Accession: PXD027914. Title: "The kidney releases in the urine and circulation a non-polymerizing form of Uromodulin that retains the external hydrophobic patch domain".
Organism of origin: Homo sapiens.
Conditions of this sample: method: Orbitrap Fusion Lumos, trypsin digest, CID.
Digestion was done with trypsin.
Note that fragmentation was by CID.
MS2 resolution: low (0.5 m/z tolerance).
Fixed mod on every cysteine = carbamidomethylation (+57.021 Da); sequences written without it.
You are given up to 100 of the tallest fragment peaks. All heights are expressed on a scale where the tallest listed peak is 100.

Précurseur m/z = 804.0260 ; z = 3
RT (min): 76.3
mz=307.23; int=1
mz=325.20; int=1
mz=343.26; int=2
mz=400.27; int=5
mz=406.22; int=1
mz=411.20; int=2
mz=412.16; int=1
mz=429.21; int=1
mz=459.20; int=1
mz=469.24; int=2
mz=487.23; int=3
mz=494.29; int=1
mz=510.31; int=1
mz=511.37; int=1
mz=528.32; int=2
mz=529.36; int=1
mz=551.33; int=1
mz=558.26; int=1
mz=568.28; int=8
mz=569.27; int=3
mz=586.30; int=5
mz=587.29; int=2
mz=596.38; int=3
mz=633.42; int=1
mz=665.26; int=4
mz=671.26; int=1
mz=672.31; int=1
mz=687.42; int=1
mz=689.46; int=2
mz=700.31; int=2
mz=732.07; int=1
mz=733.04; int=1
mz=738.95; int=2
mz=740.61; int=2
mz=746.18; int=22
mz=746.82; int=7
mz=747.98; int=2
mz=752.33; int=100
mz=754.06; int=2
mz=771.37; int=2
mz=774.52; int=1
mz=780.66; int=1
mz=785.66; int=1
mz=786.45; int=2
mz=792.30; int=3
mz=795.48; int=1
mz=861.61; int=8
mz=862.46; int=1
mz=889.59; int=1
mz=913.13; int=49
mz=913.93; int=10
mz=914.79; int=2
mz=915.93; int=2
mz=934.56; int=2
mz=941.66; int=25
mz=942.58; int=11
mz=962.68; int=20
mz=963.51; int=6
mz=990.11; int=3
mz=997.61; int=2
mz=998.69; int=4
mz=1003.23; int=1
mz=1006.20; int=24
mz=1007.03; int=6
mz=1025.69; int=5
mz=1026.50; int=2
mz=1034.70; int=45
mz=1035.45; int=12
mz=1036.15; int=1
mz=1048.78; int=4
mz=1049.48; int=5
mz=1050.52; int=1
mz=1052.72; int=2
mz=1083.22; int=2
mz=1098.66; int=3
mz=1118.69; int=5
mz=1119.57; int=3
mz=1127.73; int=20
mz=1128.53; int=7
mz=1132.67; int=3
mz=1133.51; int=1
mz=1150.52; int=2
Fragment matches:
y17^2: 1034.70
y15^2: 941.66
y12^2: 746.18
y14^2: 861.61
y4-18: 487.23
b19^2: 1132.67
y10^2: 596.38
b18^2: 1052.72
b3: 343.26
Proposed peptide: VWGSVCDDNWGEKEDQVVCK (98%)
PTMs: only the fixed ones
Precursor error: +8.1 ppm
Share of listed intensity explained: 22%
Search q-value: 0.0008
Taxon: Homo sapiens